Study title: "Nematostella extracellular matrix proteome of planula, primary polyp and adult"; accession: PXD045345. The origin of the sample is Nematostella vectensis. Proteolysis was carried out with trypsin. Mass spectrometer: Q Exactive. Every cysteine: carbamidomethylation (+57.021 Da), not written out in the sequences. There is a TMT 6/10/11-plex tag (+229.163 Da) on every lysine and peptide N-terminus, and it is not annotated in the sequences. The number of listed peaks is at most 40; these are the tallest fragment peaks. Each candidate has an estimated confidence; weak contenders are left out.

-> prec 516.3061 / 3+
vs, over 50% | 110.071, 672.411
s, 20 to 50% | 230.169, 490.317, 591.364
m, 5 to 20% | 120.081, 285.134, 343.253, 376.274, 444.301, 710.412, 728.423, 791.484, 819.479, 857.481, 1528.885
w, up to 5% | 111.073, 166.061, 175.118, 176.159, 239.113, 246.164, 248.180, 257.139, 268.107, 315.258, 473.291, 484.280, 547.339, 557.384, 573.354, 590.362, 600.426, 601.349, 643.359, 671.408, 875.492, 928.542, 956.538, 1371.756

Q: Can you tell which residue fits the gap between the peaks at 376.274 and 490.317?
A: For a gap of 114.043, the match is asparagine (N), with residue mass 114.043.

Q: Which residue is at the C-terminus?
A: Residue: lysine (K).

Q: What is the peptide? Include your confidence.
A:
1. LTLDFHTNK (confidence 99%)

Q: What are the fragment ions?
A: 110.07 (Imm-H); 111.07 (Imm-H isotope); 120.08 (Imm-F); 230.17 (intact tag); 239.11 (int(HT)); 257.14 (int(FH-CO)); 285.13 (int(FH)); 315.26 (a1); 343.25 (b1); 376.27 (y1); 444.30 (b2); 473.29 (y2-NH3); 490.32 (y2); 557.38 (b3); 573.35 (y3-H2O); 591.36 (y3); 672.41 (b4); 710.41 (y4-H2O); 728.42 (y4); 791.48 (a5); 819.48 (b5); 857.48 (y5-H2O); 875.49 (y5); 928.54 (a6); 956.54 (b6)

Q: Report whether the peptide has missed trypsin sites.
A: No missed sites.